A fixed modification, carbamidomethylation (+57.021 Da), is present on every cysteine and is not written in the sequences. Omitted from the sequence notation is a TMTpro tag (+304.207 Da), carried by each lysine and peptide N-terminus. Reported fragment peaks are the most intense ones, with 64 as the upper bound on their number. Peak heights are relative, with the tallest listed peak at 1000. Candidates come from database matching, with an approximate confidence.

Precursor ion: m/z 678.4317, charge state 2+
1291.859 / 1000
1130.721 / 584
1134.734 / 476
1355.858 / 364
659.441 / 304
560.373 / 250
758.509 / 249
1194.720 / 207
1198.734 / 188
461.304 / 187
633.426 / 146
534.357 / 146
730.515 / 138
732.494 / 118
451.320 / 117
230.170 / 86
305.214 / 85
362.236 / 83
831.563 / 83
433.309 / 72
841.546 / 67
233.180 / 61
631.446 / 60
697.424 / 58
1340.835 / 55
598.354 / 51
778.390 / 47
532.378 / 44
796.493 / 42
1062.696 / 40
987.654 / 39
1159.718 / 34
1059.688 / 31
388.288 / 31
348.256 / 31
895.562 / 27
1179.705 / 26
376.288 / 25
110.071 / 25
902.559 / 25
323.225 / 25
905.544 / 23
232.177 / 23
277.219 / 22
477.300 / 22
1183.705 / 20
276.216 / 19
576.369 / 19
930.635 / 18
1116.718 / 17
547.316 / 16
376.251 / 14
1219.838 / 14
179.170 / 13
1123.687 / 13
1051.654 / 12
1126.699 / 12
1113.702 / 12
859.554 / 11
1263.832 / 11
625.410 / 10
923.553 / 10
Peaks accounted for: precursor at 1355.858, b4 at 659.441, b3 at 560.373, b5 at 758.509, b2 at 461.304, y3-CH4SO at 633.426, y2-CH4SO at 534.357, a5 at 730.515, y4-CH4SO at 732.494, y1 at 451.320, intact tag at 305.214, b1 at 362.236, y5-CH4SO at 831.563, a2 at 433.309, b6-CH4SO at 841.546, a4 at 631.446, y3 at 697.424, y2 at 598.354, a3 at 532.378, y4 at 796.493, y5 at 895.562, b6 at 905.544, y6-CH4SO at 930.635
Match: GVVVVM(+15.99)K
P(correct): 99%
Alternative assignments: none found
Modified residues: oxidation on M6
Monoisotopic mass: 1354.8503 Da
Precursor mass error: -1.1 ppm
Explained intensity: 45%
Order not shown by the fragments: none

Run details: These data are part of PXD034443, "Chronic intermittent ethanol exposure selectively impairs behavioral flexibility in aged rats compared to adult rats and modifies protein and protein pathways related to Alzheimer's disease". Sample species: Rattus norvegicus. Recorded for this sample: material: hippocampus; time: aged (70 weeks old at start); tmt mix: ethanol gavage and water gavage rats; fraction: 14. Protease for the digest: trypsin. Data were collected on Q Exactive HF.